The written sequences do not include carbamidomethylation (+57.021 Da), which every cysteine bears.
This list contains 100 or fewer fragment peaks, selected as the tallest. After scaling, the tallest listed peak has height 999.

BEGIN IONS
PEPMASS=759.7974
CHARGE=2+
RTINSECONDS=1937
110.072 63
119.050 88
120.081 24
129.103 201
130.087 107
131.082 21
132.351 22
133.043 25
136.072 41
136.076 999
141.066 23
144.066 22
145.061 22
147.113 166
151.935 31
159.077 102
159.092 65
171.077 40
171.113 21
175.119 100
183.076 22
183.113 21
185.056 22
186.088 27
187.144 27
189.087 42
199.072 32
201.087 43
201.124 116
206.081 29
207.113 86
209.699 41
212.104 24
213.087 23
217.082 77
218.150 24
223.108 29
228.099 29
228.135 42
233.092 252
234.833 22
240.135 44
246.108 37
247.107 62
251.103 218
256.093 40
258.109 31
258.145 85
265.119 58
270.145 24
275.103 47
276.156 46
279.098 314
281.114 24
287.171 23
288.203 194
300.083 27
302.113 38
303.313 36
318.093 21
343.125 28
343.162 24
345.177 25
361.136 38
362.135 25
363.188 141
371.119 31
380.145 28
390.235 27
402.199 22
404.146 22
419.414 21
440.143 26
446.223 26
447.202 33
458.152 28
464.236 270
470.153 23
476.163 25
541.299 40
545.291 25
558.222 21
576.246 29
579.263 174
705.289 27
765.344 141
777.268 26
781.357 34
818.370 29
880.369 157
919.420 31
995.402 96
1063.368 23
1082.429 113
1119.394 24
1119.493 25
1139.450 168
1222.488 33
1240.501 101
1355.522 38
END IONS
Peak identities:
y1 +K	147.113
y2 +E	276.156
y3 +S	363.188
y4 +T	464.236
y5 +D	579.263
y6 +W	765.344
y7 +D	880.369
y8 +D	995.402
y9 +S	1082.429
y10 +G	1139.450
y11 +T	1240.501
y12 +D	1355.522
b2 +YD	279.098
b3 +T	380.145
y1-H2O	129.103
y1-NH3	130.087
y2-H2O	258.145
y3-H2O	345.177
y4-H2O	446.223
y11-H2O	1222.488
b3-H2O	362.135
a2	251.103
int(TG-CO)	131.082
int(TG-H2O)	141.066
int(GS)	145.061
int(TG)	159.077
int(TS-H2O)	171.077
int(TS)	189.087
int(DT-H2O)	199.072
int(DT)	217.082
int(TGS-H2O)	228.099
int(TGS)	246.108
int(SDD-H2O)	300.083
int(DW)	302.113
int(SDD)	318.093
int(DTGS)	361.136
imm. Y	136.076
imm. W	159.092
Best hit: YDTGSDDWDTSEK
Est. probability: 0.99
Mods: none | Elemental formula: C63H87N15O29 | Theoretical neutral mass: 1517.5794 Da | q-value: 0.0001 | Neutral mass: 1517.580 Da | Order taken from the database: none

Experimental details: Taxon: Mus musculus. Conditions of this sample: strain: C57BL/6J; material: isolated lung alveolar type 2 cells; genotype: wild type (WT/CreERT). Protease for the digest: trypsin. The fragmentation method was HCD, and the measurements were made on Q Exactive HF.